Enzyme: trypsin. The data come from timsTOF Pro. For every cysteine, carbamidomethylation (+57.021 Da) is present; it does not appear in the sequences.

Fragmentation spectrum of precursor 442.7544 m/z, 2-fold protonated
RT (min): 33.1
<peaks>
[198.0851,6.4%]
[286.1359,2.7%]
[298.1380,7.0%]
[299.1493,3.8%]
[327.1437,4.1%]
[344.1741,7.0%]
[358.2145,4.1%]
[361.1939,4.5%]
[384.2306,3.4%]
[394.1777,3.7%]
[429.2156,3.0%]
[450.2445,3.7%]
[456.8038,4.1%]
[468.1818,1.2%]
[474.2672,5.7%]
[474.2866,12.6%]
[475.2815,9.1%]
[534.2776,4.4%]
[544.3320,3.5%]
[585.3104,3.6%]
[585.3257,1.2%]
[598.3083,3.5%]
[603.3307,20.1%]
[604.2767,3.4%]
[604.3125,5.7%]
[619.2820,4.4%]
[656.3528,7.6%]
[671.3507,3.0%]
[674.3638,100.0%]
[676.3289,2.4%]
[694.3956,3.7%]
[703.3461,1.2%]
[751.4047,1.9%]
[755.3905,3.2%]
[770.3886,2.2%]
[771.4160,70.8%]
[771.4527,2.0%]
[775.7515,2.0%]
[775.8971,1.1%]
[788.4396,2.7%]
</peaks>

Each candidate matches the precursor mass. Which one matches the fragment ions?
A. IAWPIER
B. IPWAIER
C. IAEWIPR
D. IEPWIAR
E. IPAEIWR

The answer is E.

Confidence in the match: 0.99
What each peak is:
y2: 361.1939
y3: 474.2866
y4: 603.3307
y5: 674.3638
y6: 771.4160
y2-NH3: 344.1741
y4-H2O: 585.3104
y5-H2O: 656.3528
internal PAE: 298.1380
internal EIW: 429.2156